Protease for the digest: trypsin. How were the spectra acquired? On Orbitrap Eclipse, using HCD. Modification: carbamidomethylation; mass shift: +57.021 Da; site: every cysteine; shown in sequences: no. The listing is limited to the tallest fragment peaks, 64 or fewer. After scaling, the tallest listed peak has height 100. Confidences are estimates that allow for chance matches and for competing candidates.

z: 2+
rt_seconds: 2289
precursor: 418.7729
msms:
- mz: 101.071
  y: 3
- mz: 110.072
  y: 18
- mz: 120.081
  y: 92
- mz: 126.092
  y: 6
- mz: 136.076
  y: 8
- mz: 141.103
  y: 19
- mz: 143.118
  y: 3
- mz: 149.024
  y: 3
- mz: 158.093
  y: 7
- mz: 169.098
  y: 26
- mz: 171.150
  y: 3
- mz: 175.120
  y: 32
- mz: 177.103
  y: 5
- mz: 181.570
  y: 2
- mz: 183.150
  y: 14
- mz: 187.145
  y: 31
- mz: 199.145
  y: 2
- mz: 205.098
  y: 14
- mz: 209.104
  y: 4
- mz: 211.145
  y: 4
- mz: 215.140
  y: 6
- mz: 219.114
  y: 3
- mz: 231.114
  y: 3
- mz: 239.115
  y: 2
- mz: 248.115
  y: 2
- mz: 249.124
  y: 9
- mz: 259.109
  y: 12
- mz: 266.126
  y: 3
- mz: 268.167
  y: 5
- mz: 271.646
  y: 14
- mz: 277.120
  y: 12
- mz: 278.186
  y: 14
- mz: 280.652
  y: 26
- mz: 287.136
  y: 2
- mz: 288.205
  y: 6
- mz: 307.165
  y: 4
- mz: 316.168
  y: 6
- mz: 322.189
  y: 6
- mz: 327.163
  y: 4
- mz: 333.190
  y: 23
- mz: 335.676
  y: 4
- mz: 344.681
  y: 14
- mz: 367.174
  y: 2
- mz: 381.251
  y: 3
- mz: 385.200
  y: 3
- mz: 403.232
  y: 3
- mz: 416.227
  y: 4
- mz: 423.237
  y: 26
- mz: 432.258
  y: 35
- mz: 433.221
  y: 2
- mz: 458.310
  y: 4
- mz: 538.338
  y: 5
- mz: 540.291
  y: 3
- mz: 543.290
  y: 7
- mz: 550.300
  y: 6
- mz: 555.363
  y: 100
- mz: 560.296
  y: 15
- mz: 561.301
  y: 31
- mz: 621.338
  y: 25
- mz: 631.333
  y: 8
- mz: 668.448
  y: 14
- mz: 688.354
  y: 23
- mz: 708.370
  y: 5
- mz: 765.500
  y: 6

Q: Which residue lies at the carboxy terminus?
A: R = arginine.

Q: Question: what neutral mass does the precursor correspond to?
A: 835.531 Da; that is (m/z − 1.00728) times 2.

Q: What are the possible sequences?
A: APIPK[Acetyl]LR, very strong

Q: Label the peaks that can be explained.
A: 175.120: y1, 288.205: y2, 458.310: y3, 555.363: y4, 278.186: y4++, 668.448: y5, 765.500: y6, 169.098: b2, 158.093: y1-NH3, 538.338: y4-NH3, 141.103: a2, 381.251: int(IPK[Acetyl]), 126.092: imm(K(ac)-NH3), 143.118: imm(K(ac))

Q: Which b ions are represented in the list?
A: b2.